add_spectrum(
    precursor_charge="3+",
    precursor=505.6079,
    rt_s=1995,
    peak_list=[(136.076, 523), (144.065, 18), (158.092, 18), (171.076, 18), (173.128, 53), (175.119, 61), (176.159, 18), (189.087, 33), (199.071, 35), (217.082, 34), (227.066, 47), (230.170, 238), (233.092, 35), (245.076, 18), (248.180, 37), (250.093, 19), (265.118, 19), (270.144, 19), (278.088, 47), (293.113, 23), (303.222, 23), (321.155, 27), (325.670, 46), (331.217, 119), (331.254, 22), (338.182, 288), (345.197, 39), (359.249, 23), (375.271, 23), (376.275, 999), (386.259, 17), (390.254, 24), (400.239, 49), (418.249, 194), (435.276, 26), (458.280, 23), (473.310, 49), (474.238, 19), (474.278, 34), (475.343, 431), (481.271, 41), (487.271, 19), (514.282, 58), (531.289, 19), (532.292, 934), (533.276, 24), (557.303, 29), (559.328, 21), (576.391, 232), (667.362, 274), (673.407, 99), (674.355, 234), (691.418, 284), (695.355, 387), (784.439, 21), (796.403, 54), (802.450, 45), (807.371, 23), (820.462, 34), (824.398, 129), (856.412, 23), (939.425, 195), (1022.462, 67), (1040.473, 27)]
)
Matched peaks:
376.275  y1 +K[TMT6plex]
475.343  y2 +V
576.391  y3 +T
691.418  y4 +D
820.462  y5 +E
331.217  b1 +[TMT6plex]-T
418.249  b2 +S
532.292  b3 +N
695.355  b4 +Y
824.398  b5 +E
939.425  b6 +D
1040.473  b7 +T
359.249  y1-NH3
673.407  y4-H2O
802.450  y5-H2O
400.239  b2-H2O
514.282  b3-H2O
807.371  b5-NH3
1022.462  b7-H2O
303.222  a1
390.254  a2
667.362  a4
796.403  a5
189.087  internal DT-CO
199.071  internal DT-H2O
217.082  internal DT
227.066  internal ED-H2O
245.076  internal ED
265.118  internal YE-CO
293.113  internal YE
136.076  Y immonium
230.170  tag ion
Best hit: [TMT6plex]-TSNYEDTVK[TMT6plex]
Assignment confidence: 99%
PTMs: a TMT 6/10/11-plex tag on the N-terminus and a TMT 6/10/11-plex tag on K9 | Chemical formula: C60[13C]8H109N13[15N]2O23 | Calculated mass: 1513.8030 Da | Mass error: -0.7 ppm | Share of listed intensity explained: 80% | Neutral mass: 1513.802 Da | Stretches of unproven order: none

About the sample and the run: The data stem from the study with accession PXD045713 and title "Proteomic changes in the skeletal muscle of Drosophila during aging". Source species: Drosophila melanogaster. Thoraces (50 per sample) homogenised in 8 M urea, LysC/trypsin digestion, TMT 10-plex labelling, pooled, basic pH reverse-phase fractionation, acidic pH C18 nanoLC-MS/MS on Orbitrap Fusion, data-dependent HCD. The sample: run type: fraction series; strain: w1118; material: thorax (skeletal muscle), male; mixed conditions: age 1 week and 8 weeks; fraction: 6. Digested with trypsin. Mass spectrometer Orbitrap Fusion, fragmentation HCD.